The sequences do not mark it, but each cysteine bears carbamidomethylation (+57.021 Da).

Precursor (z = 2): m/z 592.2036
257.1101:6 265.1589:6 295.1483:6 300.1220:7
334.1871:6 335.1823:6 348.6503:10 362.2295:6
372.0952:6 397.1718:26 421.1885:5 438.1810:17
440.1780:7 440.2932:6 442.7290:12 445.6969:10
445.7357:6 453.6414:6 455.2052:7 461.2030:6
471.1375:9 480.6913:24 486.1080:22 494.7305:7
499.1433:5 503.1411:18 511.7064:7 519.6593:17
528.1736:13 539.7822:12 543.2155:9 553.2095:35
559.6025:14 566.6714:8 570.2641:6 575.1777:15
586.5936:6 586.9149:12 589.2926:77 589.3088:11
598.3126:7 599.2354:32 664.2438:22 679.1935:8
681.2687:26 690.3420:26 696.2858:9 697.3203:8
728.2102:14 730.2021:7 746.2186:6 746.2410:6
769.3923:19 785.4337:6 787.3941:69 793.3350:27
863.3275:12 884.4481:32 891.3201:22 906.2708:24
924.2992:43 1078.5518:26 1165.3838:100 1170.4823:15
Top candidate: QMY[Phospho]QDCMK - 99%
Mods: phosphorylation on Y3
Formula: C44H71N12O18PS3
Monoisotopic mass: 1182.3909 Da
Matched intensity: 23%
Bond coverage: 5 of 7
Organism: Homo sapiens
Measured neutral mass: 1182.393 Da
Labelled peaks:
mz,ion
438.18,y3+
486.11,b3-NH3+
503.14,b3+
519.66,y7-NH3++
528.17,y7++
543.22,precursor-H3PO4++
553.21,y4+
664.24,y5-NH3+
681.27,y5+
728.21,b5-H2O+
746.22,b5+
924.30,y6+

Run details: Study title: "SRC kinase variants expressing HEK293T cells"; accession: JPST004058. Sample from Homo sapiens. Sample details: strain: HEK293T; material: cell lysate; extract: TiO2 phosphopeptide enrichment. Protease for the digest: trypsin.